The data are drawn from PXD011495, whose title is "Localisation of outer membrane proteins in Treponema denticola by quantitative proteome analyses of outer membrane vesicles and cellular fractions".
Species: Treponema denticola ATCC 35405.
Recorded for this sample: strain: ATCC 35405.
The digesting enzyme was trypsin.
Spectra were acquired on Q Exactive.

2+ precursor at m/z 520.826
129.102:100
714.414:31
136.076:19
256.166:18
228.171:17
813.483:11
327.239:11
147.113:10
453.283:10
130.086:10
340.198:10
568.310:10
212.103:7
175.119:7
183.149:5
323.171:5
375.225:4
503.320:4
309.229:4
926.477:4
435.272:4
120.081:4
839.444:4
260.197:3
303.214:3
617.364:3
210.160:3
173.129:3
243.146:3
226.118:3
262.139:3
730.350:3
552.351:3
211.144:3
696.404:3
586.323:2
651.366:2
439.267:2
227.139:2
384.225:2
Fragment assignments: 129.102 y1-H2O | 130.086 y1-NH3 | 147.113 y1 | 210.160 b2-H2O | 211.144 b2-NH3 | 228.171 b2 | 262.139 y2 | 309.229 b3-H2O | 327.239 b3 | 340.198 internal-PNK | 375.225 y3 | 439.267 internal-KVPN | 453.283 internal-PNKL | 503.320 y4 | 568.310 internal-PNKLD | 617.364 y5 | 696.404 y6-H2O | 714.414 y6 | 813.483 y7
Proposed peptide: VKVPNKLDK
Confidence in the match: 0.99
Alternatives: none
PTMs: none; Explained intensity: 70%; Cleavages seen: 7 of 8; Source protein: ABC transporter, ATP-binding protein (TDE_1852, Q73LL0); Location: 88-96; Precursor neutral mass: 1039.637 Da; Order not fixed by the main ion series: V1-K2